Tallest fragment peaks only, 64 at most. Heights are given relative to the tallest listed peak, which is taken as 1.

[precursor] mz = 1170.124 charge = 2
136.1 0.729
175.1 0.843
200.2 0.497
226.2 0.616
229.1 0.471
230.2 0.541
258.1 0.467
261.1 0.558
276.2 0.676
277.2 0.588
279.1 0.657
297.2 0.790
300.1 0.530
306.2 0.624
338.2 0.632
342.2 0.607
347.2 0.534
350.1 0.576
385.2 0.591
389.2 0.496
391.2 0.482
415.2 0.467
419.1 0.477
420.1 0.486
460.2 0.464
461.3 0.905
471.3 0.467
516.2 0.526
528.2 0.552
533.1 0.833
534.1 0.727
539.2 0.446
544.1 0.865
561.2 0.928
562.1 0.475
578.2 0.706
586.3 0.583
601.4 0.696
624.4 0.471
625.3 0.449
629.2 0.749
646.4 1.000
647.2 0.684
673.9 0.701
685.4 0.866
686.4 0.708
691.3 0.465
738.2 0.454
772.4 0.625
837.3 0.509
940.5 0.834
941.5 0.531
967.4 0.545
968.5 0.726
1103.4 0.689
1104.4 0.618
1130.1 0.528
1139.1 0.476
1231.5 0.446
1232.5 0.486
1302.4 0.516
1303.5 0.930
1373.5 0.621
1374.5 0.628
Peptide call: SAFINILAHPATAM(+15.99)ISPQALEK [very high, 99%]
Matched intensity: 17% | Cleavages seen: 10 of 21 | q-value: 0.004 | Neutral mass: 2338.233 Da | Peptide ends: one end was not made by the enzyme | Residues whose order the peaks leave open: S1-F3, L7-H9, P10-I15, P17-Q18, E21-K22
Fragment ions: 276.2 = y2, 306.2 = b3, 389.2 = y3, 419.1 = b4, 460.2 = y4, 533.1 = b5, 646.4 = b6, 685.4 = y6, 772.4 = y7, 967.4 = b9

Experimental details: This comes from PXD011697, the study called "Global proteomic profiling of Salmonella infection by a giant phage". The material is from Salmonella phage SPN3US. Recorded for this sample: material: cells; medium: M9CA medium with glucose. Digestion protease: trypsin. Mass spectrometer: Orbitrap Fusion Lumos. The fragment scans are low resolution (about ±0.5 m/z).